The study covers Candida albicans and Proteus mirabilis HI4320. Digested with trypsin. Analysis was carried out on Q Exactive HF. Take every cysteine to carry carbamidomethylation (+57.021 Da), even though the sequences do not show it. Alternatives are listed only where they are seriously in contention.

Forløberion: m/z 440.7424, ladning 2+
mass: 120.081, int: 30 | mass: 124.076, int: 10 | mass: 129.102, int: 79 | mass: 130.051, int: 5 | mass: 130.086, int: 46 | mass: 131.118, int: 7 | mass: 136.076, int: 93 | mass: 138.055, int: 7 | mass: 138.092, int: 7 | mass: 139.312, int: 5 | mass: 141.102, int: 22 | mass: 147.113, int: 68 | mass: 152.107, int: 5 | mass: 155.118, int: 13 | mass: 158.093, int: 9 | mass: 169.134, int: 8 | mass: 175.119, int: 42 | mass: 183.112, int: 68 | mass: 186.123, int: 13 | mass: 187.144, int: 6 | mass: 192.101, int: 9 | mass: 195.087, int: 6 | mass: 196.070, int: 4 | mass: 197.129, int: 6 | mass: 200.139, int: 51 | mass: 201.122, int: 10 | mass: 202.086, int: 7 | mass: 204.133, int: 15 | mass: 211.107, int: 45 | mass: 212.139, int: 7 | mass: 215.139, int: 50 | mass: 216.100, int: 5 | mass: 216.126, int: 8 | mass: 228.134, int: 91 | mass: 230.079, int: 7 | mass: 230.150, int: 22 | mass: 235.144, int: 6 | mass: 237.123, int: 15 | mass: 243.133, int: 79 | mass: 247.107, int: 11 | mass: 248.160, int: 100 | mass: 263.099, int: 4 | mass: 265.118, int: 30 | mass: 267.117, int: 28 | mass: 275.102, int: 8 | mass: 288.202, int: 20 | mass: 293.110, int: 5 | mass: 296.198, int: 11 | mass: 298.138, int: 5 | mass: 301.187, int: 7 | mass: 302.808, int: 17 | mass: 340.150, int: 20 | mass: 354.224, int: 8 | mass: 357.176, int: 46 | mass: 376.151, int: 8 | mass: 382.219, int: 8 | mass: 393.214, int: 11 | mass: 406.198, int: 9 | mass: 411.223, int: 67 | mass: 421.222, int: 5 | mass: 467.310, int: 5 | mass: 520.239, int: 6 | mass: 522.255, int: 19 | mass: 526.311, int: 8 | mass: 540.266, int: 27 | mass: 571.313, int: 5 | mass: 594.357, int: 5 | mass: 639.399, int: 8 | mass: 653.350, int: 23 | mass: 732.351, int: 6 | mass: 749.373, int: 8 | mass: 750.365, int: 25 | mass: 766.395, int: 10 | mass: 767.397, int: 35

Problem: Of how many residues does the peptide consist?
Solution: 7 residues long.

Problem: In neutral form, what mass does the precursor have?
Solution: 879.470 Da; that is (m/z − 1.00728) times 2.

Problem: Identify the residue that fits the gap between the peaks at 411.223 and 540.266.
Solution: The spacing of 129.043 matches glutamate (E), whose residue mass is 129.043.

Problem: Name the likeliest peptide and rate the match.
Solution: INLEYTK - 0.99

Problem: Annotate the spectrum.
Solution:
mz,ion
248.16,y2
136.08,imm. Y
228.13,b2
243.13,internal LE
129.10,y1-H2O
147.11,y1
411.22,y3
200.14,a2
215.14,internal LE-CO
357.18,internal NLE
130.09,y1-NH3
211.11,b2-NH3
767.40,y6
265.12,internal YT
540.27,y4
750.37,y6-NH3
653.35,y5
230.15,y2-H2O
522.26,y4-H2O
237.12,internal YT-CO
393.21,y3-H2O
247.11,internal YT-H2O
406.20,internal LEY
275.10,internal EY-H2O
520.24,internal NLEY
293.11,internal EY

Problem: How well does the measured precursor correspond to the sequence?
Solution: Calc. m/z 440.7424, error +0.1 ppm.